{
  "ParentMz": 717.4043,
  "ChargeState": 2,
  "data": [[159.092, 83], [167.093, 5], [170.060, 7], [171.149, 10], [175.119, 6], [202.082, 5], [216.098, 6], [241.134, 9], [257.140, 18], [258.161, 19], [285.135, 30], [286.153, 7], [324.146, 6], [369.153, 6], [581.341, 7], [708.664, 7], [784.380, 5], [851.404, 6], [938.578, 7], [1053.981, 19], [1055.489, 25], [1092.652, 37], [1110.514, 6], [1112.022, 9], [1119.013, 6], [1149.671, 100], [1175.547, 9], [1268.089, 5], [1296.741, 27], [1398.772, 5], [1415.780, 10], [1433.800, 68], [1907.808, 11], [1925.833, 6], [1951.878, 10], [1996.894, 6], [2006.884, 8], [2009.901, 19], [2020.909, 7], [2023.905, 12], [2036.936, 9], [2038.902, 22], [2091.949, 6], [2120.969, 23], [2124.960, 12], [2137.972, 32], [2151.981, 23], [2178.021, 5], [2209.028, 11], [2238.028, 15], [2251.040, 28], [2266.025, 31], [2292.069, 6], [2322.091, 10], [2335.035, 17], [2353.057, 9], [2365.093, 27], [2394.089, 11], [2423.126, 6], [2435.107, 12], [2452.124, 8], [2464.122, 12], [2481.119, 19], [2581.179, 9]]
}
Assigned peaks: 175.119 = y1; 938.578 = y8; 1092.652 = y10; 1149.671 = y11; 1296.741 = y12; 285.135 = b2; 286.153 = y2-NH3; 324.146 = b3-H2O; 257.140 = a2; 1433.800 = precursor
Call: HFGPGPVNVILQR
Match confidence: 0.90
Elemental formula: C66H104N20O16
Share of listed intensity explained: 30%
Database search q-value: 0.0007
Neutral mass: 1432.794 Da

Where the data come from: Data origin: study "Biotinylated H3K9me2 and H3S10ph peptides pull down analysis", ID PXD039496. Organism of origin: Mus musculus. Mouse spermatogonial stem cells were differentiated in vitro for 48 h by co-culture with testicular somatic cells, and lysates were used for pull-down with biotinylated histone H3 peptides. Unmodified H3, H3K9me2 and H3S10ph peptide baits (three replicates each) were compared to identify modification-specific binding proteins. Experimental condition: strain: EGFP-SSC cell line; material: spermatogonial stem cell lysate; treatment: H3K9me2 peptide bait; time: 48 h differentiation co-culture; extract: biotin-streptavidin peptide pull-down, on-bead digest. For digestion, trypsin was used. The peptides were measured on Orbitrap Fusion Lumos. These are deconvoluted peaks, so an ion of higher charge, the precursor included, can appear at its 1+ m/z.